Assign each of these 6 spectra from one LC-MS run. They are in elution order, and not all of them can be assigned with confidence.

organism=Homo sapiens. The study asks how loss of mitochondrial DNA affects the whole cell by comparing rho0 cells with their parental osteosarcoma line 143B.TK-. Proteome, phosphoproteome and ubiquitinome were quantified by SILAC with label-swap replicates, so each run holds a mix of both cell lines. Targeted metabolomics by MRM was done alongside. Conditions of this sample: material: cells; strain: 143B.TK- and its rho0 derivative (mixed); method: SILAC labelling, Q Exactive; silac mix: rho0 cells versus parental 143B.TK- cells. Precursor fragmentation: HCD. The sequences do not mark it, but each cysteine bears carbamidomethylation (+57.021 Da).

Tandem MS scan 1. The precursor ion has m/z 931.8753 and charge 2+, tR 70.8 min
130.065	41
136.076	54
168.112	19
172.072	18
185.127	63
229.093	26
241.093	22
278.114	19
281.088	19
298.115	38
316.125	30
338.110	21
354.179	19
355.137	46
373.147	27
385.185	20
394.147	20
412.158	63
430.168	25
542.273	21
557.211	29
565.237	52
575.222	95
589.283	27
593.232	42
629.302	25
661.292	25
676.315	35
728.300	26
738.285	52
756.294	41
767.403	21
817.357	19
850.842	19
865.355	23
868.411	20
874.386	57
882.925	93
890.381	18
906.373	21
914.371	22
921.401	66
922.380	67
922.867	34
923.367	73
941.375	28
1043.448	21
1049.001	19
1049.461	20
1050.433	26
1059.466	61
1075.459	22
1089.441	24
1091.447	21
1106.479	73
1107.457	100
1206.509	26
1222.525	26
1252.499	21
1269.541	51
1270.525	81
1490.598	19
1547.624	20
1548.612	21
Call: GGGGSGGYYGQ[Deamidated]GGMSGGGWRG
Match probability: 65%
Also possible: GGGGSGGYYGQGGMSGGGWRG as its M+1 isotope [25%]
The extra dalton could be deamidation or an isotope peak.
Peak annotations (first sequence): Imm-Y 136.08, b3 172.07, b4 229.09, int. GGY 278.11, b5-H2O 298.12, b5 316.13, b6-H2O 355.14, b6 373.15, b7-H2O 412.16, b7 430.17, a8 565.24, b8-H2O 575.22, y6 589.28, b8 593.23, y7 676.32, a9 728.30, b9-H2O 738.29, b9 756.29, y10 921.40, precursor-H2O 2+ 922.87, precursor-NH3 2+ 923.37, y11 1050.43, y12-H2O 1089.44, y12 1107.46, y13 1270.53, y15 1490.60, y16 1547.62

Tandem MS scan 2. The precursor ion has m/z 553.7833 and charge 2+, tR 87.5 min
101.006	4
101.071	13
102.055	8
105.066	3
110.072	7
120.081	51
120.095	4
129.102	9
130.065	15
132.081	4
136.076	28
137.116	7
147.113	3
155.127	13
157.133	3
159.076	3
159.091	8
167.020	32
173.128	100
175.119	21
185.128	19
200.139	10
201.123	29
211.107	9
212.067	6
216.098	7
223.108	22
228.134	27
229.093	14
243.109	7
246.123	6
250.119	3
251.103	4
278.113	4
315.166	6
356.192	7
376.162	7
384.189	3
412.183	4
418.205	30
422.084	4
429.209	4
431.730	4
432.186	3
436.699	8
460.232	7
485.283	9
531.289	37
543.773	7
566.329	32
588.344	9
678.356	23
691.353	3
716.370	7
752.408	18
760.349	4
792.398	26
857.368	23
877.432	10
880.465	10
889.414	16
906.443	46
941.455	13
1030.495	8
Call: EANNFLSRR
Match probability: 40%
Peak annotations: a1 102.06, Imm-F 120.08, y1 175.12

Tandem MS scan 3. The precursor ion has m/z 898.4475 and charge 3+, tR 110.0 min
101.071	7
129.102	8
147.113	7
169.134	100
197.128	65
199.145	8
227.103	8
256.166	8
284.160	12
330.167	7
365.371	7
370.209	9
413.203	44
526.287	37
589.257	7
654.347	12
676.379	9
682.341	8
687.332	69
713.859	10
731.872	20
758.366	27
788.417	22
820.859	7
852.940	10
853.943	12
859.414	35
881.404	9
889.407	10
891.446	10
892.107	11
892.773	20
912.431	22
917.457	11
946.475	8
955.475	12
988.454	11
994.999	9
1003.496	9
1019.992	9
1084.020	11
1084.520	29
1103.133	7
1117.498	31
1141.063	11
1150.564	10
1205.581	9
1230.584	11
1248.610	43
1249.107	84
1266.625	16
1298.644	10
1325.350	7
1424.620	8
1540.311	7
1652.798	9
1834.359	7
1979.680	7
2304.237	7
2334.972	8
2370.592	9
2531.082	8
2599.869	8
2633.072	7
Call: PVSEIQEEKPEPVLEETAPEDAQK as its M+1 isotope
Match probability: 90%
Peak annotations: Imm-Q 101.07, y1-H2O 129.10, y1 147.11, a2 169.13, b2 197.13, int. PE 227.10, a3 256.17, b3 284.16, int. SEI 330.17, b4 413.20, b5 526.29, b6 654.35, b12 2+ 682.34, y6 687.33, y13 2+ 713.86, b13 2+ 731.87, y7 758.37, b14 2+ 788.42, b15 2+ 852.94, y8 859.41, precursor-H2O 3+ 892.11, b8 912.43, b16 2+ 917.46, y17-H2O 2+ 946.48, y17 2+ 955.48, y9 988.45, b18-NH3 2+ 995.00, b18 2+ 1003.50, y18 2+ 1019.99, y19 2+ 1084.02, y19 2+ isotope 1084.52, y10 1117.50, y11 1230.58, y22 2+ 1248.61, y22 2+ isotope 1249.11, b11 1266.63, y15 1652.80

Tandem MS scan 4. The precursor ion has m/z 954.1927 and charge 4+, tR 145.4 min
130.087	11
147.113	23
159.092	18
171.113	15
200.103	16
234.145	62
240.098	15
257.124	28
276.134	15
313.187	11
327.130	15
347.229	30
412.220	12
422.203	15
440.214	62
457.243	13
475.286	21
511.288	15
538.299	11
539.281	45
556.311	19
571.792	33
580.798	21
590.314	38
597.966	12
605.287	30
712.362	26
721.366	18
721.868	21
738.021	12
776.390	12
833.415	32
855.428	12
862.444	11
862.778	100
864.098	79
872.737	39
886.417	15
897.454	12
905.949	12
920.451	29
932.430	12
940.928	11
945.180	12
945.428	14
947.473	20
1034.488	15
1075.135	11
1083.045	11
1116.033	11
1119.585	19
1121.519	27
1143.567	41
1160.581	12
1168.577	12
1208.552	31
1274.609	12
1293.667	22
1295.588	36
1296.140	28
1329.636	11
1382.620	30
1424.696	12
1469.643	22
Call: KQ[Deamidated]SLVPAHPMAPPSPSTTSSNNNSSSSSNSGWDQLSK
Match probability: 55%
Also possible: KQSLVPAHPMAPPSPSTTSSN[Deamidated]NNSSSSSNSGWDQLSK [15%]; KQSLVPAHPMAPPSPSTTSSNN[Deamidated]NSSSSSNSGWDQLSK [15%]
The peaks do not settle the modification site.
Peak annotations (first sequence): y1-NH3 130.09, y1 147.11, Imm-W 159.09, y2 234.15, y3 347.23, y4 475.29, y5 590.31, int. PAHPMA 605.29, b14 2+ 721.87, y6 776.39, y7 833.42, b17-H2O 2+ 855.43, b18-H2O 2+ 905.95, y8 920.45, y9 1034.49, b22 2+ 1116.03, y10 1121.52, y11 1208.55, y12 1295.59, y13 1382.62, y14 1469.64

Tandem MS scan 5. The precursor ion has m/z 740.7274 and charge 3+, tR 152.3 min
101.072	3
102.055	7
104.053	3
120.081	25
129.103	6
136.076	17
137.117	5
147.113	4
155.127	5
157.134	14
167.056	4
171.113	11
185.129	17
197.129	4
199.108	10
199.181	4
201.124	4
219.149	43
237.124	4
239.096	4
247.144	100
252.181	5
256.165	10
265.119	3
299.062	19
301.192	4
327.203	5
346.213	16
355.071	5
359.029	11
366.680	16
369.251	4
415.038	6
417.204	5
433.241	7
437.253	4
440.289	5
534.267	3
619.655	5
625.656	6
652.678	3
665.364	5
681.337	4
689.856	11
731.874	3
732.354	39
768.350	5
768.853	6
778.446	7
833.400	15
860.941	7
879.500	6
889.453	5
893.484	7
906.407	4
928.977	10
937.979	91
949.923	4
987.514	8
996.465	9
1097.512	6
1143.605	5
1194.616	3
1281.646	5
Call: FVVPGPGKVEITYTPSDGTQK
Match probability: 99%
Peak annotations: Imm-Q 101.07, Imm-E 102.06, Imm-F 120.08, y1-H2O 129.10, Imm-Y 136.08, y1 147.11, int. TP-CO 171.11, int. VP 197.13, int. TP 199.11, a2 219.15, int. TY-CO 237.12, b2 247.14, int. TY 265.12, b3 346.21, y7 2+ 366.68, y8 2+ 417.20, y4 433.24, int. PGPGK 437.25, y18 3+ 625.66, y7 732.35, y8 833.40, y16 2+ 860.94, y17 2+ 889.45, y18-H2O 2+ 928.98, y18 2+ 937.98, y19 2+ 987.51, y9 996.47, y10 1097.51

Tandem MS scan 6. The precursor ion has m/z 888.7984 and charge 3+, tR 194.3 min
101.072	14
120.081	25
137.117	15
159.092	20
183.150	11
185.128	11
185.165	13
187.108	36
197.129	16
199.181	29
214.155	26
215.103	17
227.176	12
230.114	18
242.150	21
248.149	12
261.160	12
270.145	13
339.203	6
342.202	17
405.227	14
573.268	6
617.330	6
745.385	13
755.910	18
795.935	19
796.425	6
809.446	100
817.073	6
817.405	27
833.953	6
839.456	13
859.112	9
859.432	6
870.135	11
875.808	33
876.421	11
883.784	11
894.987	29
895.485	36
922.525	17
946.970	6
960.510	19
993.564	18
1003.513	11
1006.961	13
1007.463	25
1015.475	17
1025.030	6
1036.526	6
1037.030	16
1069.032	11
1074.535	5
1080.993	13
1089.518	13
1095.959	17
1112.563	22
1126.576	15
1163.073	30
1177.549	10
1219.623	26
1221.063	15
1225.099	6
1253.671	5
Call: ILDAGFQMPTPIQMQAIPVMLHGR
Match probability: 90%
Peak annotations: Imm-Q 101.07, Imm-F 120.08, a2 199.18, b2 227.18, int. PIQ 339.20, b3 342.20, y7 2+ 405.23, b6 617.33, b7 745.39, y14 2+ 795.94, y7 809.45, b8 876.42, y16 2+ 894.99, y16 2+ isotope 895.49, y8 922.53, y17 2+ 960.51, y9 993.56, b10 1074.54, y20 2+ 1126.58, y22 2+ 1219.62